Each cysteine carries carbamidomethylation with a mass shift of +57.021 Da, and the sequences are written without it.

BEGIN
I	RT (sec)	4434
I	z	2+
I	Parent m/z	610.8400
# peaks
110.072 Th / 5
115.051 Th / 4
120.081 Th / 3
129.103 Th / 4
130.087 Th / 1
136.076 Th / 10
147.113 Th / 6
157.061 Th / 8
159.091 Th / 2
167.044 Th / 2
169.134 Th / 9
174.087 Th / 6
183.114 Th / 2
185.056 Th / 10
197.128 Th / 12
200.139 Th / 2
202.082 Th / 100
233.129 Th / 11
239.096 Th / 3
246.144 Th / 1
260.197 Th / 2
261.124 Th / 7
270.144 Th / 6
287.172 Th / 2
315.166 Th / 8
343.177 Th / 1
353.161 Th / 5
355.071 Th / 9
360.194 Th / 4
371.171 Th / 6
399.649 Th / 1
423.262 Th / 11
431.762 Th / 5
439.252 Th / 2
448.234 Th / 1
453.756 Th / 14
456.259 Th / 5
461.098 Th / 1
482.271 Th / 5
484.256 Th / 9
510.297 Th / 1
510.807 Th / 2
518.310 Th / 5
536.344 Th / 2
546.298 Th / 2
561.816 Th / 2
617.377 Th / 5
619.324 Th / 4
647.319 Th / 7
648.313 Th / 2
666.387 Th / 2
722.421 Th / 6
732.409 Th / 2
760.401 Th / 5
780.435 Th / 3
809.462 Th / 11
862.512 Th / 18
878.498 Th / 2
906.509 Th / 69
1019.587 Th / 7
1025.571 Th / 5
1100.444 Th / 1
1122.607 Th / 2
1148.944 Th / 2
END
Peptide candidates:
#1 SNLPSWIYLK [99%]
Elemental formula: C59H89N13O15 | Monoisotopic mass: 1219.6601 Da | Matched intensity: 65% | Protein: Very-long-chain 3-oxoacyl-CoA reductase (HSD17B12, Q53GQ0) | Location: 283-292 | Observed mass: 1219.665 Da | Stretches of unproven order: S1-N2
Annotated peaks: 147.113 is y1 +K; 260.197 is y2 +L; 423.262 is y3 +Y; 536.344 is y4 +I; 722.421 is y5 +W; 809.462 is y6 +S; 906.509 is y7 +P; 453.756 is y7^2; 1019.587 is y8 +L; 510.297 is y8^2; 202.082 is b2 +SN; 315.166 is b3 +L; 129.103 is y1-H2O; 130.087 is y1-NH3; 185.056 is b2-NH3; 174.087 is a2; 287.172 is a3; 353.161 is int PSW-H2O; 371.171 is int PSW; 484.256 is int LPSW; 647.319 is int PSWIY; 760.401 is int PSWIYL; 136.076 is imm. Y; 159.091 is imm. W

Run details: Source organism: Homo sapiens. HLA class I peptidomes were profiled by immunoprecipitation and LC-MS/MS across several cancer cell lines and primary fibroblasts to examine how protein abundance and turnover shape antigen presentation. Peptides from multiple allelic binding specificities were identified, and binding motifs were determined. Conditions of this sample: strain: SUP-B15; material: cells; extract: HLA class I bound peptides (immunoprecipitation); method: Q Exactive. MS2 fragmentation method: HCD.